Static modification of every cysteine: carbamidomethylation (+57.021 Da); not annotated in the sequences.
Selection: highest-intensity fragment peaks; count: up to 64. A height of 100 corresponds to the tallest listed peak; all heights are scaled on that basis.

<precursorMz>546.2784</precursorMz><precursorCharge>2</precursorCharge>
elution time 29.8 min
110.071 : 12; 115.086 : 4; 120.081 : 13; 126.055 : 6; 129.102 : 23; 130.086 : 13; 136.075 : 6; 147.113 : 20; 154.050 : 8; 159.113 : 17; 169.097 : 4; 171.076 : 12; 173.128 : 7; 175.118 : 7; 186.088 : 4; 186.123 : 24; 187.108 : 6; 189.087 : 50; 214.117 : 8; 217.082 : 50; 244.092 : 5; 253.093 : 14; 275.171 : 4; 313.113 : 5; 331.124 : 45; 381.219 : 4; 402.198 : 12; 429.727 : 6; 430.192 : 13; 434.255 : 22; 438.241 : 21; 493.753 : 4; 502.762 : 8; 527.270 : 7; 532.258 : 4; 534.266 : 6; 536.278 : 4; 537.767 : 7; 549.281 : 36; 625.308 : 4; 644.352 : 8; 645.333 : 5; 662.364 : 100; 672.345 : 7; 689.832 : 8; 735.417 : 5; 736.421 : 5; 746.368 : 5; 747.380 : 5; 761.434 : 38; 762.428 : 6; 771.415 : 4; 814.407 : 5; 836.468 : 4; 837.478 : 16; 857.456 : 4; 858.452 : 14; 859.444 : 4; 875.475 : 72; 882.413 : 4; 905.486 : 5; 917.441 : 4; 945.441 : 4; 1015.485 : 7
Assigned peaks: 147.113 -> y1, 434.255 -> y3, 549.281 -> y4, 662.364 -> y5, 761.434 -> y6, 381.219 -> y6²⁺, 875.475 -> y7, 438.241 -> y7²⁺, 502.762 -> y8²⁺, 217.082 -> b2, 331.124 -> b3, 430.192 -> b4, 814.407 -> b7, 945.441 -> b8, 129.102 -> y1-H2O, 130.086 -> y1-NH3, 532.258 -> y4-NH3, 644.352 -> y5-H2O, 645.333 -> y5-NH3, 858.452 -> y7-NH3, 429.727 -> y7-NH3²⁺, 493.753 -> y8-H2O²⁺, 313.113 -> b3-H2O, 189.087 -> a2, 402.198 -> a4, 537.767 -> p-NH3²⁺, 186.123 -> int. NV-CO, 214.117 -> int. NV, 244.092 -> int. EN
Putative peptide: SENVIDRMK
How sure: confident
Runners-up: none
PTMs: none | Formula: C44H78N14O16S | Error: -1.7 ppm | Explained intensity: 72% | Bonds covered: 8 of 8 | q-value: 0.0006 | Precursor neutral mass: 1090.542 Da | Cleavage: one end was not made by the enzyme | Residues the ladder does not order: none

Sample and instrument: Organisms in this study: Homo sapiens and Mus musculus. Proteolysis was carried out with trypsin. Fragmentation used: HCD.